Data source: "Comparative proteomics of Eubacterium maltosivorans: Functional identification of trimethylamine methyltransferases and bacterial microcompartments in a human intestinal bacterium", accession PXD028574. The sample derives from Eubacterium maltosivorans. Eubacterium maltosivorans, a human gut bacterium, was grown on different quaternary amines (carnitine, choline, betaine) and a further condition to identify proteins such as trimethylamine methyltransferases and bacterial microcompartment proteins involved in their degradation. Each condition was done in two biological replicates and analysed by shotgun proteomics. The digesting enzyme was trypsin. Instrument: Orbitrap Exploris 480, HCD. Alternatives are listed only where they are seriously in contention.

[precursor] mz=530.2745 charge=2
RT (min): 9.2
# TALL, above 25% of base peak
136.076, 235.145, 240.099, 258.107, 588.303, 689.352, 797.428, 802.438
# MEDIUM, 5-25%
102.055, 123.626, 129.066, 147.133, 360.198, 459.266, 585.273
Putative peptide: EQITEVANR
Chance of being right: 0.99
PTMs: none; Monoisotopic mass: 1058.5356 Da; Error: -1.1 ppm; Intensity explained: 62%; Bond coverage: 5 of 8; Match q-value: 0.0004; Neutral mass: 1058.534 Da; Order not fixed by the main ion series: E1-Q2, A7-R9
Peak labels: 689.35: y6+; 802.44: y7+; 258.11: b2+; 588.30: y5+; 240.10: b2-H2O+; 102.06: a1+; 459.27: y4+; 360.20: y3+